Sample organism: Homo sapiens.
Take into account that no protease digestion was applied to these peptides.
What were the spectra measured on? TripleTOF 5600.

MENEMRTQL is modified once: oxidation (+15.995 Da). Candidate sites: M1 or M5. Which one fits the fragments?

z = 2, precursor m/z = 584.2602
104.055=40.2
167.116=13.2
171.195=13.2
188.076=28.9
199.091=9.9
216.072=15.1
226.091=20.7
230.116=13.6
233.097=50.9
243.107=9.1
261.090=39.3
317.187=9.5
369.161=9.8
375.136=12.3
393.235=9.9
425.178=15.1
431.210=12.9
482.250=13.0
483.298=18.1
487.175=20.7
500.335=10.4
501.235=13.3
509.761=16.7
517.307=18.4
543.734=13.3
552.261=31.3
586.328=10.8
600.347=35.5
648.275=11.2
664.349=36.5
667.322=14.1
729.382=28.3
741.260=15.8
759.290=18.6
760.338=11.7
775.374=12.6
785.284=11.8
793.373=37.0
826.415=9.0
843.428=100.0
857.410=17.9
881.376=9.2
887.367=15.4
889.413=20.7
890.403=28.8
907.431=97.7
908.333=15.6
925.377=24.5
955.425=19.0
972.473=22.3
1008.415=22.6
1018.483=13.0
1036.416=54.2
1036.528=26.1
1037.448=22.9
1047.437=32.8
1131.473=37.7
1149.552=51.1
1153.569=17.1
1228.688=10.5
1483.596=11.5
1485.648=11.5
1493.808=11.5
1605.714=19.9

The peptide is MENEM(ox)RTQL, with the modification on M5. Localization to M5 is in line with b2 at 261.090, y6 at 793.373 and y7 at 907.431; localization to M1 is not.

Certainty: very high
Fragment matches: 104.055 is Imm-M; 233.097 is a2; 261.090 is b2; 375.136 is b3; 517.307 is y4; 552.261 is parent-CH4SO²⁺; 600.347 is y5-CH4SO; 664.349 is y5; 775.374 is y6-H2O; 793.373 is y6; 843.428 is y7-CH4SO; 889.413 is y7-H2O; 890.403 is y7-NH3; 907.431 is y7; 972.473 is y8-CH4SO; 1036.416 is b8